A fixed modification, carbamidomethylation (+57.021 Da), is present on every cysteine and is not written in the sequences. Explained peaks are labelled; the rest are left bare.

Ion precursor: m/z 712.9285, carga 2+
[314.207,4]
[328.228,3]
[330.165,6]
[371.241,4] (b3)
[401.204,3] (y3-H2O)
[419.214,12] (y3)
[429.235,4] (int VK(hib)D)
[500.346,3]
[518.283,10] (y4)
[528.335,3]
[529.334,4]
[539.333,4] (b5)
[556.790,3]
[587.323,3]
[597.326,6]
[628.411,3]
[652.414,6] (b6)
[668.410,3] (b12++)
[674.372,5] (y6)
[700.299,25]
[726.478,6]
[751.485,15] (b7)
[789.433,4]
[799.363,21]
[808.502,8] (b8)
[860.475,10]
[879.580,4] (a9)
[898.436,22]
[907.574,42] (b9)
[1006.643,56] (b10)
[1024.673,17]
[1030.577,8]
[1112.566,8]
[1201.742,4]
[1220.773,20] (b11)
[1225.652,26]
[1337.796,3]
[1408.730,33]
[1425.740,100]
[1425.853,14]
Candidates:
- TLRPALVGVVK(hib)DA (confidence 0.90)
Modified residues: hydroxyisobutyrylation on K11
Formula: C64H113N17O19
Theoretical neutral mass: 1423.8399 Da
Matched intensity: 37%
Bond coverage: 9 of 12
Protein's organism: Mus musculus
Observed mass: 1423.842 Da
Order not fixed by the main ion series: T1-R3, P4-A5

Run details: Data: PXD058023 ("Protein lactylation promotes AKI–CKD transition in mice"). Organism(s): Mus musculus. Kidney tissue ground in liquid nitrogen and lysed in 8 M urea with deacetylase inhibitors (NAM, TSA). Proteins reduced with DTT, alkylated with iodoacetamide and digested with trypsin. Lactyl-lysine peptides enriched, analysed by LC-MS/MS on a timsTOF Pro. Proteins were subjected to digestion with trypsin. Acquisition instrument: timsTOF Pro. Fragment peaks have been charge-reduced to 1+ wherever their charge could be determined.